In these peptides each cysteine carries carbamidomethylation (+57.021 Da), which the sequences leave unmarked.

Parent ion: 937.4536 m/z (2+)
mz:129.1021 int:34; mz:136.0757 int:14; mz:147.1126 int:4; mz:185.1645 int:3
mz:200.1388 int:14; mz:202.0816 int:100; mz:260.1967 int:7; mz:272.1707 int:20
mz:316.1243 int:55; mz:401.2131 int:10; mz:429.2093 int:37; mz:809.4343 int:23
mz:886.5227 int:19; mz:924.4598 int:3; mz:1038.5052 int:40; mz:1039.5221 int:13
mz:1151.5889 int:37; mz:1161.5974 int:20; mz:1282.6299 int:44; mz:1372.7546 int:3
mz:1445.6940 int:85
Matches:
1) NSNIYMINDGTYDLLK | very strong, 99%
Intensity explained: 84%; Backbone bonds with an ion: 10 of 15; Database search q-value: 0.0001; Organism: Pseudomonas putida; Neutral mass: 1872.893 Da; Residues the ladder does not order: N1-S2, G10-L14
Assignments: 129.1021 y1-H2O, 136.0757 imm Y, 147.1126 y1, 202.0816 b2, 260.1967 y2, 316.1243 b3, 401.2131 a4, 429.2093 b4, 809.4343 y7, 924.4598 y8, 1038.5052 y9, 1151.5889 y10, 1282.6299 y11, 1445.6940 y12

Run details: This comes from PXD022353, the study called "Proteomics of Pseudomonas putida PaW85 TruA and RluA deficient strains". The origin of the sample is Pseudomonas putida KT2440. Sample conditions: strain: PaW85 (KT2440 isogenic); material: whole cells; genotype: truA deletion; medium: M9 glucose + casamino acids; time: mid-log phase. The enzyme used for digestion was trypsin. Spectra from LTQ Orbitrap XL.